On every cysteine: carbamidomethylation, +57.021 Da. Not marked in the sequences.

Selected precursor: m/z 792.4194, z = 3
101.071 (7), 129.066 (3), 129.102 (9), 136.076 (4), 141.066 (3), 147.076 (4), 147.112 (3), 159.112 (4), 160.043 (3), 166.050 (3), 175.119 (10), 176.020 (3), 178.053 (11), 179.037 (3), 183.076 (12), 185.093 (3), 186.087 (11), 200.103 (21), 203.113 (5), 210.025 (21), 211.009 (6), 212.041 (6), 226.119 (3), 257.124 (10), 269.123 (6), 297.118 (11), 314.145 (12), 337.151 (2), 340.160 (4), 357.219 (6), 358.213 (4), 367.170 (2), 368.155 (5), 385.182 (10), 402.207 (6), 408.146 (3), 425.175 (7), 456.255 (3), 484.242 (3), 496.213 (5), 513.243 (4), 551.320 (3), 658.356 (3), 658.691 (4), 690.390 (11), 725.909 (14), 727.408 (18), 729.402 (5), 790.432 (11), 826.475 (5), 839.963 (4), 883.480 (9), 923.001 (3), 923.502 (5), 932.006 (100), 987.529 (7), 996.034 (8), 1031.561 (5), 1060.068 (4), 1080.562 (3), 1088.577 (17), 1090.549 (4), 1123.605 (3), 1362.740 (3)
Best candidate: AQGGAQPSVEAPAAPRPTATQLTR
Estimated probability: 0.90
Formula: C100H167N33O34; Mass error: +0.4 ppm; Protein match: Mitochondrial glutamate carrier 1 (SLC25A22, Q9H936); Organism: Homo sapiens; Precursor neutral mass: 2374.236 Da
What each peak is: 101.071 Q immonium | 129.066 internal-GA | 175.119 y1 | 183.076 b2-17 | 185.093 internal-PS | 186.087 internal-QG | 200.103 b2 | 226.119 internal-QP | 257.124 b3 | 297.118 b4-17 | 314.145 b4 | 367.170 b5-18 | 368.155 b5-17 | 385.182 b5 | 484.242 internal-PSVEA | 496.213 b6-17 | 513.243 b6 | 690.390 y13^2 | 725.909 y14^2 | 839.963 y16^2 | 883.480 y17^2 | 923.001 y18-18^2 | 923.502 y18-17^2 | 932.006 y18^2 | 987.529 y19-17^2 | 996.034 y19^2 | 1031.561 y20^2 | 1060.068 y21^2 | 1088.577 y22^2 | 1362.740 y13-17

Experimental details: Sample source (organism): Homo sapiens. Conditions of this sample: run type: fraction series; material: post-mortem brain tissue; clinical group: dementia; fraction: ERLIC fraction 05. Fragmentation type: HCD.